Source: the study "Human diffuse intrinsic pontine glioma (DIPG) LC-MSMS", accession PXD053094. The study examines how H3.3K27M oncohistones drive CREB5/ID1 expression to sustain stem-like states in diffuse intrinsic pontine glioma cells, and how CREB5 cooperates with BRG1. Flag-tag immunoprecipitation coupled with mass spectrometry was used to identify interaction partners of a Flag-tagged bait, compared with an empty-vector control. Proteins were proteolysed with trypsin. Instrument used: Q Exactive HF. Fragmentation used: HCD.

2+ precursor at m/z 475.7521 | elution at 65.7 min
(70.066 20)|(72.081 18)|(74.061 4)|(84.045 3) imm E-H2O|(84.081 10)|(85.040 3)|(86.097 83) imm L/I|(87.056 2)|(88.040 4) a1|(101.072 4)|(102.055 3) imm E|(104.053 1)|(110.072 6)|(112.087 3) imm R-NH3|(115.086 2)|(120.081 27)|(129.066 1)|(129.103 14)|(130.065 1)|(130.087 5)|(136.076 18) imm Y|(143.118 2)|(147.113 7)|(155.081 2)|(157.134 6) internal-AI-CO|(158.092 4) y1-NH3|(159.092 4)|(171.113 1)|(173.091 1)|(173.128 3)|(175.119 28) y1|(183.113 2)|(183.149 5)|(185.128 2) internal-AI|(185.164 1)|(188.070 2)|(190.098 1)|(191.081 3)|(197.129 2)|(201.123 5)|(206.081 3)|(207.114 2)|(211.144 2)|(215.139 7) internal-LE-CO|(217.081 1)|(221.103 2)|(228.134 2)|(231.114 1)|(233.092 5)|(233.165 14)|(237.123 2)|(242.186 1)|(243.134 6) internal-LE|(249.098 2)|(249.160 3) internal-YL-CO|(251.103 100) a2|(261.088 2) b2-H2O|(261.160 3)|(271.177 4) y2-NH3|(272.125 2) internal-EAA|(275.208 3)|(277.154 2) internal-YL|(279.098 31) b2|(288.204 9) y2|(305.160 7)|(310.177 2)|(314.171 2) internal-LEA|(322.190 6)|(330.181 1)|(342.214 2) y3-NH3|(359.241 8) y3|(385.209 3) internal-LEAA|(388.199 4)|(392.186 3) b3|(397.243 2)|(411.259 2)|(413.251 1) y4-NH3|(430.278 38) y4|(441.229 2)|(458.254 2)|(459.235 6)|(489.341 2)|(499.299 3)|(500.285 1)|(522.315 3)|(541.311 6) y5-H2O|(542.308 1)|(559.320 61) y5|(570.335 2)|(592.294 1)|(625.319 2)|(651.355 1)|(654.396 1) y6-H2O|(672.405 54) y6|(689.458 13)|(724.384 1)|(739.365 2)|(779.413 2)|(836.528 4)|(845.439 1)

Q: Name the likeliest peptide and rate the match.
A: DYLEAAIR (99%)

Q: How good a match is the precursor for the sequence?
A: That is an error of +2.9 ppm, since the calculated m/z is 475.7507.

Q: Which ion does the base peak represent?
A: m/z 251.103 is a2: the first 2 residues (DY), charge 1+, minus CO.